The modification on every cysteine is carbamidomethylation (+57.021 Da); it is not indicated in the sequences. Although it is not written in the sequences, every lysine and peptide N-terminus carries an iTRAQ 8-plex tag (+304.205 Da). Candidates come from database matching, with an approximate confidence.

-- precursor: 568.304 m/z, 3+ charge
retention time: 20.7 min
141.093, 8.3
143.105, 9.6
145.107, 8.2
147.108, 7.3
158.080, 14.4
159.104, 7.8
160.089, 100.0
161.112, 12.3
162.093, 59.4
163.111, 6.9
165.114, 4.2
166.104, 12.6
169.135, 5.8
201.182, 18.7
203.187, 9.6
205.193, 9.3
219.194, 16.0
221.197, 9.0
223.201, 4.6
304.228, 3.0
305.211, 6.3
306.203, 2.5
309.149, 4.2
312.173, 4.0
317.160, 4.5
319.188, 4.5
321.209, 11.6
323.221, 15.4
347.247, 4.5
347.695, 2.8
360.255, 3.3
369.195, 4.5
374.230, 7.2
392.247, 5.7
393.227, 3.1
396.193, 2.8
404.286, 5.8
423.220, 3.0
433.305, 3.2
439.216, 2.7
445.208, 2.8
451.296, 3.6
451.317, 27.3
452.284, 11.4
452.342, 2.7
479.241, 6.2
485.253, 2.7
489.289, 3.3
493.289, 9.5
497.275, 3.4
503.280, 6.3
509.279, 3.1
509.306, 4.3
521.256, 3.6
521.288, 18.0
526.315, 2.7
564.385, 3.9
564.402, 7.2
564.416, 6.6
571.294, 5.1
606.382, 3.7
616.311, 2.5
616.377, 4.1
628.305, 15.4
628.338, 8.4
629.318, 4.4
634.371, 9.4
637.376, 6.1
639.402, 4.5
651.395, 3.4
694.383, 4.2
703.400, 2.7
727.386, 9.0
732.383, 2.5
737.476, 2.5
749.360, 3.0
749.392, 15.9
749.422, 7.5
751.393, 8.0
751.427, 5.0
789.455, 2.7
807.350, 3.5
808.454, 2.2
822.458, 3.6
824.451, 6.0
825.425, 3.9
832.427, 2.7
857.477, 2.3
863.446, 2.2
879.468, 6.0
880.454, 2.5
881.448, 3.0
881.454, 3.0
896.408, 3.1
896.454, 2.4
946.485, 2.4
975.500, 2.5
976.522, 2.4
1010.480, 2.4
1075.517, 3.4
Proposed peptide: SEIDM[Oxidation]NEIK
Estimated probability: 90%
Other possibilities: none
Chemical formula: C58[13C]14H123N17[15N]2O25S; Monoisotopic mass: 1701.9069 Da; Share of listed intensity explained: 16%; Cleavages seen: 7 of 8; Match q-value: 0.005; Neutral mass: 1701.890 Da
Fragment ions: 305.211 intact tag | 392.247 b1 | 433.305 y1-18 | 451.317 y1 | 493.289 a2 | 503.280 b2-18 | 521.288 b2 | 564.402 y2 | 606.382 a3 | 634.371 b3 | 749.392 b4 | 1010.480 b6 | 1075.517 b7-64

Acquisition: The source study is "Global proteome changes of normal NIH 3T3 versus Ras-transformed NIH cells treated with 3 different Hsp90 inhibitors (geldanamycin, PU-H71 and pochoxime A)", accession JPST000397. Organism of origin: Mus musculus. Sample details: material: cultured fibroblast cells; time: 24 h treatment; medium: DMEM with 10% fetal bovine serum; mixed in run: normal NIH-3T3 and Ras-transformed NIH-3T3 cells treated with vehicle (DMSO), geldanamycin, PU-H71 or pochoxime A. Enzyme used for proteolysis: trypsin. Source instrument: TripleTOF 5600.